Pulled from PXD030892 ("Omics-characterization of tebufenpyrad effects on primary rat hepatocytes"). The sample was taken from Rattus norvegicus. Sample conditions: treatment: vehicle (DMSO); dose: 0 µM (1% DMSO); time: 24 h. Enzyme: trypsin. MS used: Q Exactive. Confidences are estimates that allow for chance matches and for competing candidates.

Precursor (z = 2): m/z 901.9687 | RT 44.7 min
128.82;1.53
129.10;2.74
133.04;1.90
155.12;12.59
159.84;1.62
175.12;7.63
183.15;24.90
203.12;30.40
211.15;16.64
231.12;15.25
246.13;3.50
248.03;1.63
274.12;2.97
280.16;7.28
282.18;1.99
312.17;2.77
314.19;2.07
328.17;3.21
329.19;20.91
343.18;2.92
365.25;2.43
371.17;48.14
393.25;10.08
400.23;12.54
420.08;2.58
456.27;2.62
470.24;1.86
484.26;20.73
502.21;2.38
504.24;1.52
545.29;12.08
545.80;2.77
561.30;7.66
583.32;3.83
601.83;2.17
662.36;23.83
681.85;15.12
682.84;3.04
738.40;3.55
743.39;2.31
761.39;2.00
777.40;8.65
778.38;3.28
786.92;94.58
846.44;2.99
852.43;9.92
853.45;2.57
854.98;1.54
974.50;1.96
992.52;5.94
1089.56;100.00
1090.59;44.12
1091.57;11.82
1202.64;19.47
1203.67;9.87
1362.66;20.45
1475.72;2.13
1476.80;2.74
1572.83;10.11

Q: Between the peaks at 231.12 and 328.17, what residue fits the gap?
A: The separation is 97.05, consistent with proline (P) at residue mass 97.05.

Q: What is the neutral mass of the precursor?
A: By the relation M = (m/z − 1.00728) × 2, M is 1801.923 Da.

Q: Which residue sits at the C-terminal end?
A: Arginine (R)

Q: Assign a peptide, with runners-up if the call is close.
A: VMPIC(cam)LPSKDYVAPGR - high

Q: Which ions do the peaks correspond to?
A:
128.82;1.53 [?]
129.10;2.74 [?]
133.04;1.90 [imm C(cam)]
155.12;12.59 [?]
159.84;1.62 [?]
175.12;7.63 [y1]
183.15;24.90 [internal-PI-CO]
203.12;30.40 [a2]
211.15;16.64 [internal-PI]
231.12;15.25 [b2]
246.13;3.50 [internal-IC(cam)-CO]
248.03;1.63 [?]
274.12;2.97 [internal-IC(cam)]
280.16;7.28 [?]
282.18;1.99 [?]
312.17;2.77 [y3-NH3]
314.19;2.07 [?]
328.17;3.21 [b3]
329.19;20.91 [y3]
343.18;2.92 [?]
365.25;2.43 [?]
371.17;48.14 [internal-PIC(cam)]
393.25;10.08 [?]
400.23;12.54 [y4]
420.08;2.58 [?]
456.27;2.62 [?]
470.24;1.86 [?]
484.26;20.73 [internal-PIC(cam)L]
502.21;2.38 [internal-MPIC(cam)]
504.24;1.52 [?]
545.29;12.08 [y10++]
545.80;2.77 [?]
561.30;7.66 [?]
583.32;3.83 [?]
601.83;2.17 [y11++]
662.36;23.83 [y6]
681.85;15.12 [y12++]
682.84;3.04 [?]
738.40;3.55 [y13++]
743.39;2.31 [?]
761.39;2.00 [?]
777.40;8.65 [y7]
778.38;3.28 [?]
786.92;94.58 [y14++]
846.44;2.99 [?]
852.43;9.92 [y15++]
853.45;2.57 [?]
854.98;1.54 [?]
974.50;1.96 [y9-H2O]
992.52;5.94 [y9]
1089.56;100.00 [y10]
1090.59;44.12 [?]
1091.57;11.82 [?]
1202.64;19.47 [y11]
1203.67;9.87 [?]
1362.66;20.45 [y12]
1475.72;2.13 [?]
1476.80;2.74 [?]
1572.83;10.11 [y14]

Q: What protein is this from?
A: Haptoglobin (Hp, P06866), residues 203 to 218.

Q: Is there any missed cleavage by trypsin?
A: Cleavage was missed after K9, for a total of 1.

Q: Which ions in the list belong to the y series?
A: y1, y3, y4, y6, y7, y9, y10, y11, y12, y13, y14 and y15.

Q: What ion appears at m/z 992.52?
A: m/z 992.52 corresponds to y9, i.e. the last 9 residues (SKDYVAPGR), charge 1+.